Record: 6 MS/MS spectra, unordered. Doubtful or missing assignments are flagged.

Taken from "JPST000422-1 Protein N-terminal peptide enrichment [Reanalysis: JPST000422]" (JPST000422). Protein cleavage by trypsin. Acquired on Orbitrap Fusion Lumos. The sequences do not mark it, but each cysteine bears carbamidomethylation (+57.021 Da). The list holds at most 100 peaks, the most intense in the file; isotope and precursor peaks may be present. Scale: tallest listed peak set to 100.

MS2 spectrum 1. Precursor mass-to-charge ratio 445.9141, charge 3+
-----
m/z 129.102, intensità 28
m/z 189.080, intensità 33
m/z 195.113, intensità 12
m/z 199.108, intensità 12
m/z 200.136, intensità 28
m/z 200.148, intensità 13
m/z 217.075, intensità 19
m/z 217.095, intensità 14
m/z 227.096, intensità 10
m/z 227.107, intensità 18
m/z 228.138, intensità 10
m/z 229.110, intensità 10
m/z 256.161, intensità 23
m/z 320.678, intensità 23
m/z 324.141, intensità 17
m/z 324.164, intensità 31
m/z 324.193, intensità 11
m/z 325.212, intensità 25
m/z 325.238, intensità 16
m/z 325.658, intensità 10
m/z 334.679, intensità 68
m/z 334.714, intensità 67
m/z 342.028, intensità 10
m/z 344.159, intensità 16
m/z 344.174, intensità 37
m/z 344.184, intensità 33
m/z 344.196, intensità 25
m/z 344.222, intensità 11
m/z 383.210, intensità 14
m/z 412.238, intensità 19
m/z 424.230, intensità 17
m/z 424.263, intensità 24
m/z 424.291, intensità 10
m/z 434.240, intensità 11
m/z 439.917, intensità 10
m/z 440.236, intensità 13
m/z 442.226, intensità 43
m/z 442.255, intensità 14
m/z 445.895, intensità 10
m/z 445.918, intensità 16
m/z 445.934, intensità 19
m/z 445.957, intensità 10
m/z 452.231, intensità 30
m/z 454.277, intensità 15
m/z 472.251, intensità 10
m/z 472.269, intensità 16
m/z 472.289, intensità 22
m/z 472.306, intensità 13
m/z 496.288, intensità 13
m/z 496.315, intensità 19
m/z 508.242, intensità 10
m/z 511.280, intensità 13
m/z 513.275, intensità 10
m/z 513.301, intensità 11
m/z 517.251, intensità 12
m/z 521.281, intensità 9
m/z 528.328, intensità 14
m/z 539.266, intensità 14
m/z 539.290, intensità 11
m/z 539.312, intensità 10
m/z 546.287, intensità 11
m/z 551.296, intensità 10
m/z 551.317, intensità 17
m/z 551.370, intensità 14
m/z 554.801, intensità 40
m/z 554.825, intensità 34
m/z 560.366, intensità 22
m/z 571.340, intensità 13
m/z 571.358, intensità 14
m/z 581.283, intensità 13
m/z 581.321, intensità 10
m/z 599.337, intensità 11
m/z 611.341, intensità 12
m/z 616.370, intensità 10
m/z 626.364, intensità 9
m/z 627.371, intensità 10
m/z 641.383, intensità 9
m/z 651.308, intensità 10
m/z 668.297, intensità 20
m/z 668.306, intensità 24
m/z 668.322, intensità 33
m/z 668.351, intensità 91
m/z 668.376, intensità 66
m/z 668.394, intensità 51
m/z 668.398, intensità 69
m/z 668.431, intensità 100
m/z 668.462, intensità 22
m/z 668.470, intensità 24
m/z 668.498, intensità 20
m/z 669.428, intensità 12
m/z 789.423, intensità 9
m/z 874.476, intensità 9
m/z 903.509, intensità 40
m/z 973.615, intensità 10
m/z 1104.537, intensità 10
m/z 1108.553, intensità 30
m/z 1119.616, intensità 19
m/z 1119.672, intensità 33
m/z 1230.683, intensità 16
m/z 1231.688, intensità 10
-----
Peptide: NLDGISHAPNAVK - 0.80
Identified fragments: y5 528.328, y8²⁺ 412.238, y11²⁺ 554.801, y12²⁺ 611.341, b2 228.138, b5 513.275, y1-H2O 129.102, y5-NH3²⁺ 256.161, y11-NH3²⁺ 546.287, a2 200.136, precursor-H2O³⁺ 439.917, precursor-NH3³⁺ 440.236, precursor³⁺ 445.918, precursor²⁺ 668.376

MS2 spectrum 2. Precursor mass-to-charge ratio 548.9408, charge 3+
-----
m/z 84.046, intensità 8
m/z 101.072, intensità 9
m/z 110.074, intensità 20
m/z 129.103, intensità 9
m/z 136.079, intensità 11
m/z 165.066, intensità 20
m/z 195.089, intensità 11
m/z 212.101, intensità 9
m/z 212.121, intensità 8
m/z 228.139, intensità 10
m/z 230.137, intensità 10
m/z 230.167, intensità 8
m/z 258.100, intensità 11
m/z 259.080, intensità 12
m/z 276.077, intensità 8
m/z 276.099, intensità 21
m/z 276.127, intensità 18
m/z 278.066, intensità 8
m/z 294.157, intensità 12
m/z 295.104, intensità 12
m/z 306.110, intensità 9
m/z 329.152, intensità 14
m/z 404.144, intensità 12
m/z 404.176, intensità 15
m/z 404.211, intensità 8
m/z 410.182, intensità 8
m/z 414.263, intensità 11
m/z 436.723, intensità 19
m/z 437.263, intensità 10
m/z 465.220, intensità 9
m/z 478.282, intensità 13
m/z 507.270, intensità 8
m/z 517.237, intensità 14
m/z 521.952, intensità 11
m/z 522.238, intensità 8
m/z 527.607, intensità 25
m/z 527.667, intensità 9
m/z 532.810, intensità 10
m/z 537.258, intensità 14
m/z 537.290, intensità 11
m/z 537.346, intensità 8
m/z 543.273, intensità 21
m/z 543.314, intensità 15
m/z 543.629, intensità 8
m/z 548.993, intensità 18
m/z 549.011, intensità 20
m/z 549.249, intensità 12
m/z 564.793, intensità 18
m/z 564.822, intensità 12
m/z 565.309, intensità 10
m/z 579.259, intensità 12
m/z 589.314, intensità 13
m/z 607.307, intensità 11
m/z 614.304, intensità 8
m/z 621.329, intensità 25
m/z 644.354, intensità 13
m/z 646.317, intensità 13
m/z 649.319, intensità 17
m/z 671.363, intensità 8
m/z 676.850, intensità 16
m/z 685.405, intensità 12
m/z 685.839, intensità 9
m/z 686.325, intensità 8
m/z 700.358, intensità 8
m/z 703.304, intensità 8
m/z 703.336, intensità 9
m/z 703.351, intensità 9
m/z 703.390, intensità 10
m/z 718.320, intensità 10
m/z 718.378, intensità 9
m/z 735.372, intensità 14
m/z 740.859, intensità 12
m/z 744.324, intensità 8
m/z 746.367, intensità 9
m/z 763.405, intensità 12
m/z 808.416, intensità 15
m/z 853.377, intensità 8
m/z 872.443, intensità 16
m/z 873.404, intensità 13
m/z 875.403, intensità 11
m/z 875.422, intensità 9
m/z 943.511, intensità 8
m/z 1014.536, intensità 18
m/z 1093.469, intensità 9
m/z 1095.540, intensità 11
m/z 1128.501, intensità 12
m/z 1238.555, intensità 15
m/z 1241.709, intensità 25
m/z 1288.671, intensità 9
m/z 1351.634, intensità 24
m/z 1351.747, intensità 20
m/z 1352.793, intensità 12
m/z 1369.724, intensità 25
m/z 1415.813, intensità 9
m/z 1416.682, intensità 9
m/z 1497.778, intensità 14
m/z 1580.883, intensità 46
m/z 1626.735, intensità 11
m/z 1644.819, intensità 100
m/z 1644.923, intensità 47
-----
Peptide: M[+15.9949]QQLNAAHQEALM[+15.9949]K - 0.99
Precursor mass error: +14.9 ppm; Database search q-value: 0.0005
Identified fragments: y2 294.157, y4 478.282, y5 607.307, y6 735.372, y7 872.443, y7²⁺ 436.723, y8 943.511, y9 1014.536, y10²⁺ 564.793, y11²⁺ 621.329, y12 1369.724, y13 1497.778, b2 276.099, b3 404.144, b4 517.237, b11 1238.555, b12 1351.634, y1-H2O 129.103, y5-CH4SO 543.314, y5-H2O 589.314, y6-NH3 718.320, y12-H2O 1351.747, y12-NH3²⁺ 676.850, b2-CH4SO 212.101, b2-H2O 258.100, b2-NH3 259.080, b13-H2O²⁺ 740.859, precursor-CH4SO³⁺ 527.607, precursor-NH3³⁺ 543.273, precursor 1644.819, int QEA 329.152, imm. E-H2O 84.046, imm. Q 101.072, imm. H 110.074

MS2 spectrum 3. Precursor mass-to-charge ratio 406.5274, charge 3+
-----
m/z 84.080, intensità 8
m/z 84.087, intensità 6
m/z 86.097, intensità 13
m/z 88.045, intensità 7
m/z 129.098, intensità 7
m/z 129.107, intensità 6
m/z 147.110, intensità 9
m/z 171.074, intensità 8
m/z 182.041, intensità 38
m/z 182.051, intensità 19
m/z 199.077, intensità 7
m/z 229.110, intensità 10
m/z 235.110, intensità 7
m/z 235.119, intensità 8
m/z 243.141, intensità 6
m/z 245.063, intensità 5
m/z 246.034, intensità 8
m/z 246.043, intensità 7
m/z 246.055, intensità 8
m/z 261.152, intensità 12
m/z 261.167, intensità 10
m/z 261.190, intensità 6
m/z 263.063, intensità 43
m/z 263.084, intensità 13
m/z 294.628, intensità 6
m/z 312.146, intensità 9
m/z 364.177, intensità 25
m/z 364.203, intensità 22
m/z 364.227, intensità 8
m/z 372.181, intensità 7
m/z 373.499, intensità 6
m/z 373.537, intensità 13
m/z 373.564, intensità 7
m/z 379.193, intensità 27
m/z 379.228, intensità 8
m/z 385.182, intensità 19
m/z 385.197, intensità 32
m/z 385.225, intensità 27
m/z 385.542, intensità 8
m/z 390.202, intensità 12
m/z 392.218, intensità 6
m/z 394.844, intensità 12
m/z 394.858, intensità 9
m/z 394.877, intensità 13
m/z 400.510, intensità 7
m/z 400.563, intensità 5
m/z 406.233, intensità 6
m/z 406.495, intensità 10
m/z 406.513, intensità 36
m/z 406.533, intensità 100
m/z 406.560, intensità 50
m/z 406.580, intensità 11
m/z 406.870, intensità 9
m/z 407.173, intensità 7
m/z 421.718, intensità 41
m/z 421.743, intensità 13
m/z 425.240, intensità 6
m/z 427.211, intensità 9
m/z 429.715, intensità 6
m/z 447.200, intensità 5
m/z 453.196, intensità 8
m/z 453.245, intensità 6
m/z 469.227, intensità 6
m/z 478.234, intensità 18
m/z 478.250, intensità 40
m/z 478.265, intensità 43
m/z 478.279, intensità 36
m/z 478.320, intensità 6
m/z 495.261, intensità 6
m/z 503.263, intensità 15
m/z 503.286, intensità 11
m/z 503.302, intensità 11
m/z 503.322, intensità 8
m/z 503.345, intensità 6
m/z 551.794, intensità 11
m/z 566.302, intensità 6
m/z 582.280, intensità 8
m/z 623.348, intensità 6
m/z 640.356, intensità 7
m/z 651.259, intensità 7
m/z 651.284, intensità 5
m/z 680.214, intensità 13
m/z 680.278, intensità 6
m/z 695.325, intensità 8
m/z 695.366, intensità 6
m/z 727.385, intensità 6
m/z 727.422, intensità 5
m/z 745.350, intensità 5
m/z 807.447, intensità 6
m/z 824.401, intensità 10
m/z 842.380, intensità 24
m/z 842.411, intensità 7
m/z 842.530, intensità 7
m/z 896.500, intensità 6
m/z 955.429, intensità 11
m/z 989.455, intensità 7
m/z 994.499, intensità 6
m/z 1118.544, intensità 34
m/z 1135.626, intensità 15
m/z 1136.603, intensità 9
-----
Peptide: DM[+15.9949]LDSHLENK - 0.99
Precursor mass error: +17.2 ppm; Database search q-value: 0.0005
Identified fragments: y1 147.110, y2 261.152, y3 390.202, y4 503.286, y5 640.356, y6 727.385, y6²⁺ 364.203, y7 842.411, y7²⁺ 421.718, y8²⁺ 478.250, b2 263.063, y1-H2O 129.107, y3-H2O 372.181, y4-H2O²⁺ 243.141, y7-H2O 824.401, y8-H2O²⁺ 469.227, b2-CH4SO 199.077, b2-H2O 245.063, b6-CH4SO 651.284, precursor-CH4SO³⁺ 385.197, precursor-H2O³⁺ 400.510, imm. K-NH3 84.080, imm. L/I 86.097

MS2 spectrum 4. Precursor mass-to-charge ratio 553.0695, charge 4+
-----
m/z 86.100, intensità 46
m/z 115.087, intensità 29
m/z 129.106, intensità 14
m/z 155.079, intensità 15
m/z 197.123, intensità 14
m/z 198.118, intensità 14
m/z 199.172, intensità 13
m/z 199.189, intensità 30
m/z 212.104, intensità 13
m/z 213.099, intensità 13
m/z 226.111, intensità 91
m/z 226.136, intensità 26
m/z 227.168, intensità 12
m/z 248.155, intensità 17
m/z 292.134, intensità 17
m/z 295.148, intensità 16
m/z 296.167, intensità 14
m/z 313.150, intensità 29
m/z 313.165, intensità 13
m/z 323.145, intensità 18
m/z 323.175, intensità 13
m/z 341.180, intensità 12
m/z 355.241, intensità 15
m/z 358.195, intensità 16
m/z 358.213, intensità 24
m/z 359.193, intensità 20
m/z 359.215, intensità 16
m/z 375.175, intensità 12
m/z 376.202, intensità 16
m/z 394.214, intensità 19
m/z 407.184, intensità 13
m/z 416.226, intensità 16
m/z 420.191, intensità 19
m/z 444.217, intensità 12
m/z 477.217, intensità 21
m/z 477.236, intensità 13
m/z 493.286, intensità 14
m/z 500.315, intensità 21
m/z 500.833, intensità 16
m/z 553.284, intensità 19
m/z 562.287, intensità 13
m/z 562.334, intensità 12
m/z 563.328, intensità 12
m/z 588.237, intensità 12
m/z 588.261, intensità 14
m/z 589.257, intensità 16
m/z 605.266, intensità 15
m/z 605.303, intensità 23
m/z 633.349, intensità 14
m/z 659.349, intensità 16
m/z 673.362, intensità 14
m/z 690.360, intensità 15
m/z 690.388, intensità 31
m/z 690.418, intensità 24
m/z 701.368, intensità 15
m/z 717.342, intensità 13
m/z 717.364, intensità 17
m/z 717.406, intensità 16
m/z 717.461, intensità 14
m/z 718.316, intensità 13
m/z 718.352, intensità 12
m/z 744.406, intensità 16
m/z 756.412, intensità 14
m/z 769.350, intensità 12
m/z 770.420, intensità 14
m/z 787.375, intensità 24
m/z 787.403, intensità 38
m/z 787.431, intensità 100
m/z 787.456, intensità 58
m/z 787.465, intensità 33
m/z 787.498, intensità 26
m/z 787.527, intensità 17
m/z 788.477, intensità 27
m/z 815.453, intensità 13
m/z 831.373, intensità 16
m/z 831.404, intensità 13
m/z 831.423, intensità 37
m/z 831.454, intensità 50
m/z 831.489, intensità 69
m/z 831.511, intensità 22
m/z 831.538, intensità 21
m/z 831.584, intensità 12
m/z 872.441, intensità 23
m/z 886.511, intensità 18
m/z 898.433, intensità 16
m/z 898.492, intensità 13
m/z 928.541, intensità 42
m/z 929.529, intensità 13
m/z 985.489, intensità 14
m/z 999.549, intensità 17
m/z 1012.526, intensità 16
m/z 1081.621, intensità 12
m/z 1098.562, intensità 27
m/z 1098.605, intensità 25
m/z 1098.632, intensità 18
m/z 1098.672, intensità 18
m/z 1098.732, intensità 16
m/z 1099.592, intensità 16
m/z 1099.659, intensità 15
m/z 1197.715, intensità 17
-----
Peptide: ILQGPHANPVAVPQPGASVQTK - 0.99
Precursor mass error: +21.4 ppm; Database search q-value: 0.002
Identified fragments: y2 248.155, y5 562.334, y6 633.349, y7 690.388, y8 787.431, y8²⁺ 394.214, y10 1012.526, b2 227.168, b3 355.241, b7 717.406, b7²⁺ 359.193, b8 831.454, b8²⁺ 416.226, b11 1098.605, b12 1197.715, y3-H2O 358.213, y7-NH3 673.362, y8-NH3 770.420, y9-NH3 898.492, b11-NH3 1081.621, b17-H2O²⁺ 815.453, int PGAS 313.150, int HAN 323.145, int PQP 323.175

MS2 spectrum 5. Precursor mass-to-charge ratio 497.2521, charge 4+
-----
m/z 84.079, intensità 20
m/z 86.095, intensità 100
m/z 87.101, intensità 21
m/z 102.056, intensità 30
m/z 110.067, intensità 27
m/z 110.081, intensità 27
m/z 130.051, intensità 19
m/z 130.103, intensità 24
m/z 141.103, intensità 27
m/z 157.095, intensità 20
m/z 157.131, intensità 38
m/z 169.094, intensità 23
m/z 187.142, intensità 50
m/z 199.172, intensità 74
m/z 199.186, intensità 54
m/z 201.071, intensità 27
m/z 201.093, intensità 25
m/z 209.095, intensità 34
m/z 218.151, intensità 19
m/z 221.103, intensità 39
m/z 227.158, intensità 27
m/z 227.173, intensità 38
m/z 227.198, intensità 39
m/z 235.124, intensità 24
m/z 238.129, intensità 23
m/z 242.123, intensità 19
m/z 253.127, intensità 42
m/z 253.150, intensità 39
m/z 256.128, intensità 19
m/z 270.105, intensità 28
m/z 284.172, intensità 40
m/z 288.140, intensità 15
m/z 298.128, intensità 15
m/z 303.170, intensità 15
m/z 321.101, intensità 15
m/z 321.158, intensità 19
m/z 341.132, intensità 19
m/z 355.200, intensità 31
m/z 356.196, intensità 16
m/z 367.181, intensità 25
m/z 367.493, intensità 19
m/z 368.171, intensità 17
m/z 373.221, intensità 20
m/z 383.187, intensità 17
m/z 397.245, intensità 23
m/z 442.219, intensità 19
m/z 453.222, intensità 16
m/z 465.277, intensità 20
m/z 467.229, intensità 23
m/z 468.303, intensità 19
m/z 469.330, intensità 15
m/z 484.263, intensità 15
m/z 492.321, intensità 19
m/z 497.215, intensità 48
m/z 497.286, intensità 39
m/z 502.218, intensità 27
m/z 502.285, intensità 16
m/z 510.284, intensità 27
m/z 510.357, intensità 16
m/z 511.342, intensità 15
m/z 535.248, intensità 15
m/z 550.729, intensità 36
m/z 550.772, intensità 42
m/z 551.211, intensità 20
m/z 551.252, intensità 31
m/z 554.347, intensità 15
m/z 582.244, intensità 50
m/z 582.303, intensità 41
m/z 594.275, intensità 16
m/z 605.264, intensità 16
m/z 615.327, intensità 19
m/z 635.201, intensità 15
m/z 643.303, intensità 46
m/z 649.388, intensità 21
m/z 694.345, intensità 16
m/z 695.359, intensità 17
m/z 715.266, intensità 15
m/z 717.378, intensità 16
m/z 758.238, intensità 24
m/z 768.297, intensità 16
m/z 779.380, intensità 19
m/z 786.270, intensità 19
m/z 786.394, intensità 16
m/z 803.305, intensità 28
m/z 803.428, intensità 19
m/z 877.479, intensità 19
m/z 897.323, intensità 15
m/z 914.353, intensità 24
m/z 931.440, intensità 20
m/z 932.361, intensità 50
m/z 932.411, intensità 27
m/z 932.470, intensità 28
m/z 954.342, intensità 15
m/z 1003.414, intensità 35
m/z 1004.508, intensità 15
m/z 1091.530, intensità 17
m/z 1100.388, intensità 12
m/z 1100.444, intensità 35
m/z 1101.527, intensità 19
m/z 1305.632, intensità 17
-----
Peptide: LIITSAEASPAECCQHAK - 0.90
Precursor mass error: +22.4 ppm; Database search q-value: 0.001
Identified fragments: y2 218.151, y3 355.200, y5 643.303, y6 803.305, y7 932.361, y8 1003.414, y8²⁺ 502.218, y9 1100.444, y9²⁺ 550.729, y9³⁺ 367.493, b2 227.173, y6-NH3 786.270, y7-H2O 914.353, a2 199.186, int ASP 256.128, imm. K-NH3 84.079, imm. L/I 86.095, imm. E 102.056, imm. L/I isotope 87.101

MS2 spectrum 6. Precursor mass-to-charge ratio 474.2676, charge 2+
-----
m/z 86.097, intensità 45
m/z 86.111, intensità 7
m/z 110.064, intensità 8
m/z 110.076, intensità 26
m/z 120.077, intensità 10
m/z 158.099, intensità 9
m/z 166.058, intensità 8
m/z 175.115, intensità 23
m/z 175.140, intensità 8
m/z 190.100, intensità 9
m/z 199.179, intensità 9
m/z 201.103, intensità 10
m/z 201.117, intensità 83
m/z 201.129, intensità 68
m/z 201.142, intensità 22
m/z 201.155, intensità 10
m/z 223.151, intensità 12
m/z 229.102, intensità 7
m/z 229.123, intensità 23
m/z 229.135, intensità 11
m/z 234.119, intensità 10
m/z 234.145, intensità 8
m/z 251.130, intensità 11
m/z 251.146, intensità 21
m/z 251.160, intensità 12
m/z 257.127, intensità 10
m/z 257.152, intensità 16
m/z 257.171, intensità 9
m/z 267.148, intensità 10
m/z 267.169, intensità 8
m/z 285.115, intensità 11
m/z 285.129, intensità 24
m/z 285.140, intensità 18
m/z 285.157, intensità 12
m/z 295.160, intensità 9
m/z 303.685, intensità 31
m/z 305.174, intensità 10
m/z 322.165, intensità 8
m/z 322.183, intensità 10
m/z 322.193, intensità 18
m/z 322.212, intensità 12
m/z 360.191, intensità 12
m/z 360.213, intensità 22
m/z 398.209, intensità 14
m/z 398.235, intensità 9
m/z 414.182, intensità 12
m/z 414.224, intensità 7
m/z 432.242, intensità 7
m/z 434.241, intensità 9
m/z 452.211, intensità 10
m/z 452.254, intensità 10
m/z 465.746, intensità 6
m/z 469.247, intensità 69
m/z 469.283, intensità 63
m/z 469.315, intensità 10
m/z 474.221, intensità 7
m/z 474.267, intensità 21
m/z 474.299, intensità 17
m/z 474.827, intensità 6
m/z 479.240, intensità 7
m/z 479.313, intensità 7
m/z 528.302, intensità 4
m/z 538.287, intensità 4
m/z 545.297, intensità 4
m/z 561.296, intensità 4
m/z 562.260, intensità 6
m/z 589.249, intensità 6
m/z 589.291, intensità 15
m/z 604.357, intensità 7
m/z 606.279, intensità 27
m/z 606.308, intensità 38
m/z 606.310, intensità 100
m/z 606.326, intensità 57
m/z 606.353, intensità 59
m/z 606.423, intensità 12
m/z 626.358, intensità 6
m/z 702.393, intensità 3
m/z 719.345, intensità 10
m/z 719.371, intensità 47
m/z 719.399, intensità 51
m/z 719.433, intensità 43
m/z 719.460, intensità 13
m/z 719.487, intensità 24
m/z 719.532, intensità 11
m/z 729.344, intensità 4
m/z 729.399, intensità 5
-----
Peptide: DIIHFFR - 0.85
Precursor mass error: +19.1 ppm; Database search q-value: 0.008
Identified fragments: y1 175.115, y2 322.183, y3 469.247, y4 606.310, y5 719.399, y5²⁺ 360.213, b2 229.123, b4 479.240, y3-NH3 452.211, y4-NH3 589.291, y5-NH3 702.393, a2 201.129, precursor-NH3²⁺ 465.746, int IHF 398.209, imm. L/I 86.097, imm. F 120.077